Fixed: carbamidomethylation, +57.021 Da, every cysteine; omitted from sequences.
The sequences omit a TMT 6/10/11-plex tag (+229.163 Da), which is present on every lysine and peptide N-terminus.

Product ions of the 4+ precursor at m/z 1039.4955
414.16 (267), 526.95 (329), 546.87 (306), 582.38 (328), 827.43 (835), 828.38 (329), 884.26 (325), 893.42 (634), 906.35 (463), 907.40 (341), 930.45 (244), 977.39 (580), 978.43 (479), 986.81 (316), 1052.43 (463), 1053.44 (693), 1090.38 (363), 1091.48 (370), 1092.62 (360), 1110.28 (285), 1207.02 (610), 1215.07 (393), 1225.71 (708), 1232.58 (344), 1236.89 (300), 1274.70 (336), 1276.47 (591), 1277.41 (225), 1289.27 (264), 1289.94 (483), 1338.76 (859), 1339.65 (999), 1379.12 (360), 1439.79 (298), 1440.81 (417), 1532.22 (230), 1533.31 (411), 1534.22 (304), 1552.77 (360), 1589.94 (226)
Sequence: VLAPATFYAICQQDSCHQEQVCEVIASYAHLCR selected as M+1, low, 45% or another sequence or form, low, 55%
Peak identities:
906.35,y7
977.39,y8
1090.38,y9
1439.79,y23++
1289.27,b20++
1338.76,b21++
414.16,a2
907.40,y7 M+1

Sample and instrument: Species of origin: Homo sapiens. The protease here was trypsin. MS instrument: Orbitrap Fusion | fragmentation: CID. Fragment m/z values are accurate only to about 0.5.